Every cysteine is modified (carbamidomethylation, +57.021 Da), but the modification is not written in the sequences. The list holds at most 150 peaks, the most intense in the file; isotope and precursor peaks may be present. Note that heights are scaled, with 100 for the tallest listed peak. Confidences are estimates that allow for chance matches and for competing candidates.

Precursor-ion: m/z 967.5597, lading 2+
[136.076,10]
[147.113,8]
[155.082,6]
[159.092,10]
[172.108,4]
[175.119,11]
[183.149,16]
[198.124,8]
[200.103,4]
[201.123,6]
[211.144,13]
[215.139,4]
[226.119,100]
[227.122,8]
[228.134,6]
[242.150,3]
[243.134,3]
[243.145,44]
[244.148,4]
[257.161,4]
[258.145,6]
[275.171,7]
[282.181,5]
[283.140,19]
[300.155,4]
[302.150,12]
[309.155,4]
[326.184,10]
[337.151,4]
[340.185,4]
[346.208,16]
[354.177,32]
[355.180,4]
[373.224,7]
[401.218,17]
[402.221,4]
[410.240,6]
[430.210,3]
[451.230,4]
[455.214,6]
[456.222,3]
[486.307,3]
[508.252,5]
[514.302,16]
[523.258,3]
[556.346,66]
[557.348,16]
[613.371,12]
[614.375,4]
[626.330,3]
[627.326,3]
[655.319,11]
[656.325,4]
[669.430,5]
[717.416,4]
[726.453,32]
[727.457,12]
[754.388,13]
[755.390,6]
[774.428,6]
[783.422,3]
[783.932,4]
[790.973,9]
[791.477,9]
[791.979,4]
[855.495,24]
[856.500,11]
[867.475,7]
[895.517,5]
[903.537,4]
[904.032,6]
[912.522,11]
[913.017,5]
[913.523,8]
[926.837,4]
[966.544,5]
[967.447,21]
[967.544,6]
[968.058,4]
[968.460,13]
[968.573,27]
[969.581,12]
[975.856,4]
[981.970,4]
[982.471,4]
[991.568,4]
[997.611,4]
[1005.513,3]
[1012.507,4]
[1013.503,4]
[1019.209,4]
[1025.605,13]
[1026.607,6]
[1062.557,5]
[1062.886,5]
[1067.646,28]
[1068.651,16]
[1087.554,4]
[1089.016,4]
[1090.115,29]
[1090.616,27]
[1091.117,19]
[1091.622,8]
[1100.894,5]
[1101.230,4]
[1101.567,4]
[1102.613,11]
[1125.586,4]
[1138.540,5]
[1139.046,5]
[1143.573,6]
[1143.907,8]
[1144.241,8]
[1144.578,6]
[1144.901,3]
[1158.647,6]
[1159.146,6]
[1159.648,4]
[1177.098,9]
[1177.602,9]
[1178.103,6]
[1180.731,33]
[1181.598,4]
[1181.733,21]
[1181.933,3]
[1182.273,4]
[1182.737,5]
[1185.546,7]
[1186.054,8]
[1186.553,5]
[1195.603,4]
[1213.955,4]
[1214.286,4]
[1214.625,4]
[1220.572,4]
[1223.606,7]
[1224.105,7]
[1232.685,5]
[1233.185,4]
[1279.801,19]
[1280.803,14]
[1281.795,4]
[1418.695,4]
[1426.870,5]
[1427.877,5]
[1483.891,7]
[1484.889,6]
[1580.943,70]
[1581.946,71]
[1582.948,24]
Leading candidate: AGPQPGFVIVLEGLPIAQK
Conf.: very strong
Next best: -
Mods: none
Elemental formula: C91H148N22O24
Calculated monoisotopic mass: 1933.1037 Da
Error: +0.6 ppm
Explained intensity: 61%
Observed mass: 1933.105 Da
Residues whose order the peaks leave open: A1-G2, V10-L11, P15-I16
Peaks accounted for:
- y1, 147.113
- int GP, 155.082
- int AQ-CO, 172.108
- int LP-CO, 183.149
- a3, 198.124
- int AQ, 200.103
- int LP, 211.144
- int LE-CO, 215.139
- b3, 226.119
- b3 iso1, 227.122
- int LE, 243.134
- y2-H2O, 257.161
- y2-NH3, 258.145
- y2, 275.171
- int PIA, 282.181
- int GPQ, 283.140
- int LEG, 300.155
- int PGF, 302.150
- a4, 326.184
- b4-NH3, 337.151
- y3, 346.208
- b4, 354.177
- b4 iso1, 355.180
- int PGFV, 401.218
- int PGFV iso1, 402.221
- int PIAQ, 410.240
- int QPGF, 430.210
- b5, 451.230
- b6, 508.252
- int PGFVI, 514.302
- y5, 556.346
- y5 iso1, 557.348
- int PGFVIV, 613.371
- int PGFVIV iso1, 614.375
- int PQPGFV, 626.330
- a7, 627.326
- b7, 655.319
- b7 iso1, 656.325
- y6, 669.430
- y7, 726.453
- y7 iso1, 727.457
- b8, 754.388
- b8 iso1, 755.390
- y15++, 790.973
- y15++ iso1, 791.477
- y15++ iso2, 791.979
- y8, 855.495
- y8 iso1, 856.500
- b9, 867.475
- y17++, 903.537
- y17++ iso1, 904.032
- y10, 1067.646
- y10 iso1, 1068.651
- y11, 1180.731
- y11 iso1, 1181.733
- y11 iso2, 1182.737
- y12, 1279.801
- y12 iso1, 1280.803
- y13, 1426.870
- y13 iso1, 1427.877
- y14, 1483.891
- y14 iso1, 1484.889
- y15, 1580.943
- y15 iso1, 1581.946
- y15 iso2, 1582.948

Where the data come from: Species of origin: Cupriavidus necator H16. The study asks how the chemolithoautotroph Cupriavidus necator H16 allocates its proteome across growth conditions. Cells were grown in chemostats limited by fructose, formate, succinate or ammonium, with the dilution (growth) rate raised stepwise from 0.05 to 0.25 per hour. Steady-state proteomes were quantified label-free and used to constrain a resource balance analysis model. Recorded for this sample: strain: H16 (DSM 428); genome: GCA_000009285.2; material: whole cells; setting: chemostat steady state; medium: minimal medium, ammonium limitation (fructose carbon source); dilution rate: 0.20 per hour. Proteins were subjected to digestion with trypsin. Precursors were fragmented using HCD; instrument: Q Exactive HF.